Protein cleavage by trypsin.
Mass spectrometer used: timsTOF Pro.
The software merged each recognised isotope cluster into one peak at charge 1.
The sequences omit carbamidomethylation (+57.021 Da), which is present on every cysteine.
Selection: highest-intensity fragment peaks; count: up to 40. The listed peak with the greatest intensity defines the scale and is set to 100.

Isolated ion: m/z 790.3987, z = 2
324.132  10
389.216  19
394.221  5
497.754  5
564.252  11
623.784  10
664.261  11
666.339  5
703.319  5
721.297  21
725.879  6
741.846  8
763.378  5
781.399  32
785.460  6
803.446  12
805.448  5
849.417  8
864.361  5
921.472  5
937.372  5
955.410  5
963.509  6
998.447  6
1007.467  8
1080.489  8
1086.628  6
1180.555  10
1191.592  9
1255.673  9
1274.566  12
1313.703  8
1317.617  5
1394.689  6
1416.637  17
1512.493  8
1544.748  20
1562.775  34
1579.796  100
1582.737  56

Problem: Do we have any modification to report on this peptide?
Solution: No, none to report.

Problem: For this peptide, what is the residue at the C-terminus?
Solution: The residue is lysine (K).

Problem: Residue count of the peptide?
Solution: It contains 15 residues.

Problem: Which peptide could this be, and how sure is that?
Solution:
* EHGPENIVMAIAGNK (99%)

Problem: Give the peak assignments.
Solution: {"324.132": "b3", "389.216": "y4", "664.261": "b6", "725.879": "y14²⁺", "781.399": "precursor-H2O²⁺", "803.446": "y8", "1007.467": "b9", "1191.592": "b11", "1313.703": "y13", "1579.796": "precursor"}

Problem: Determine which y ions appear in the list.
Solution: y4, y8, y13 and y14.

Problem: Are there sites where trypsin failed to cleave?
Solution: Missed sites: 0.